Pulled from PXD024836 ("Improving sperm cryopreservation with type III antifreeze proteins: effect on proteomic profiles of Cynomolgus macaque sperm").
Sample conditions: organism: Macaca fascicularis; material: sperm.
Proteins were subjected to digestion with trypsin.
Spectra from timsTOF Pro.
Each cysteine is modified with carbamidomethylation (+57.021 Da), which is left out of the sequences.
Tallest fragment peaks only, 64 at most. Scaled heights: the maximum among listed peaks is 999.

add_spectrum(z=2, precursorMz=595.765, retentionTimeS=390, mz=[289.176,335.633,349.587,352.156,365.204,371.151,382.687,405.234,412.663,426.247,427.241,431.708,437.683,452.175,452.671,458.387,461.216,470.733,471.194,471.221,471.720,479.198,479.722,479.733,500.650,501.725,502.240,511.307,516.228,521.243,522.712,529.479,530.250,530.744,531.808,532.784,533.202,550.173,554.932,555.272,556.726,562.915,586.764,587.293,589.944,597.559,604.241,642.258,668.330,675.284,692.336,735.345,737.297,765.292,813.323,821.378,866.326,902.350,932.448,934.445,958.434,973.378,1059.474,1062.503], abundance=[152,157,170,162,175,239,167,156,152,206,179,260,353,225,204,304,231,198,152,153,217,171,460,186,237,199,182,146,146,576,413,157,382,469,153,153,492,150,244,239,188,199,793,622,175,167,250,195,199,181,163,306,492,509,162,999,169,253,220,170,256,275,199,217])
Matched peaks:
426.25: y4
692.34: y6
821.38: y7
958.43: y8
479.73: y8++
1059.47: y9
530.25: y9++
765.29: b6
902.35: b7
973.38: b8
522.71: b9++
471.22: y8-NH3++
521.24: y9-H2O++
737.30: a6
586.76: p-H2O++
533.20: int(HEEH)
ID: MTHEEHHAAK, firm, 99%
Molecular formula: C49H75N17O16S
Calculated mass: 1189.5298 Da
Share of listed intensity explained: 38%